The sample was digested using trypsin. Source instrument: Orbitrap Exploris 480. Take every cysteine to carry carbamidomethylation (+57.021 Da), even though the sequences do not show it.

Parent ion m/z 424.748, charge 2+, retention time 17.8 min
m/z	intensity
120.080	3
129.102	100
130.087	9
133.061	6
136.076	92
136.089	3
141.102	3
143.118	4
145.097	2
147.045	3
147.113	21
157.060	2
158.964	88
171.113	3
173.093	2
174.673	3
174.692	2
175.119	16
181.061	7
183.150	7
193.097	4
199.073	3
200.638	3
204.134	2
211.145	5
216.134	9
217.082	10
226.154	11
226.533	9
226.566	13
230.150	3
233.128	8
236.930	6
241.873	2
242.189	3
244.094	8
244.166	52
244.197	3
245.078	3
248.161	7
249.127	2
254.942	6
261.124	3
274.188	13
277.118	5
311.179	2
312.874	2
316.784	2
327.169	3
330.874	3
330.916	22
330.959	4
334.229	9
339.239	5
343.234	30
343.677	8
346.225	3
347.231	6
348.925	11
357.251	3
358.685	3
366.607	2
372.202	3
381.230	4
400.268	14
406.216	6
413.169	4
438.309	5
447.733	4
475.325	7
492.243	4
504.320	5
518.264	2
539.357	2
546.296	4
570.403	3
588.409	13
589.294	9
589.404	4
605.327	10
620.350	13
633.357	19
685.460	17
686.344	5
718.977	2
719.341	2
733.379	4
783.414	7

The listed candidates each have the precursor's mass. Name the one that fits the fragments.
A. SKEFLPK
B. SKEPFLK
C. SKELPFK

It is A, SKEFLPK. b and y ions matched: 9 for A, 6 for B and 5 for C.

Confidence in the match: confident
Peak annotations: y1 +K 147.11 | y2 +P 244.17 | y3 +L 357.25 | y4 +F 504.32 | y5 +E 633.36 | y6++ +K 381.23 | b2 +SK 216.13 | b4 +EF 492.24 | b5 +L 605.33 | y1-H2O 129.10 | y1-NH3 130.09 | y2-H2O 226.15 | y3-H2O 339.24 | b3-H2O 327.17 | Imm-F 120.08
Another precursor seems to contribute: YPLKVTK/2 at m/z 424.77, with y2 248.16 | b2 261.12 | y3 347.23 | y4 475.33 | y5 588.41 | y6 685.46